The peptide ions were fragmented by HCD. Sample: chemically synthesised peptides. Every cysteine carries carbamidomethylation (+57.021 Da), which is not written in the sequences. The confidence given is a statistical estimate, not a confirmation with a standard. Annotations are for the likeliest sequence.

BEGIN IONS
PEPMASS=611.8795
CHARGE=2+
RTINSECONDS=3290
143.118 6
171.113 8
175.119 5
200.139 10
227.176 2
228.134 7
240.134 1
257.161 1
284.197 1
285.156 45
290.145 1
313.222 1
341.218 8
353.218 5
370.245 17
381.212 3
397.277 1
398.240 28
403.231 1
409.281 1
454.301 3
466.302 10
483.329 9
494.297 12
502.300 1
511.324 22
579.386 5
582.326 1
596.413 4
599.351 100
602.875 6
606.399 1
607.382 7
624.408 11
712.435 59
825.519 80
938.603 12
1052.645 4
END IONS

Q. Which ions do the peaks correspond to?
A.
175.119	y1
290.145	y2
403.231	y3
502.300	y4
599.351	y5
712.435	y6
825.519	y7
938.603	y8
1052.645	y9
171.113	b2
285.156	b3
398.240	b4
511.324	b5
624.408	b6
582.326	y5-NH3
381.212	b4-NH3
494.297	b5-NH3
606.399	b6-H2O
607.382	b6-NH3
143.118	a2
257.161	a3
370.245	a4
483.329	a5
596.413	a6
602.875	p-H2O^2
200.139	internal LN-CO
227.176	internal IL
228.134	internal LN
341.218	internal LNI
454.301	internal LNIL

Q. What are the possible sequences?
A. GLNILIPVLDR (confidence 99%)

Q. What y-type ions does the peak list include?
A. y1, y2, y3, y4, y5, y6, y7, y8 and y9.

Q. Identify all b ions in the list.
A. b2, b3, b4, b5 and b6.

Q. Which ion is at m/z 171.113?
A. That peak, m/z 171.113, is b2: the first 2 residues (GL), charge 1+.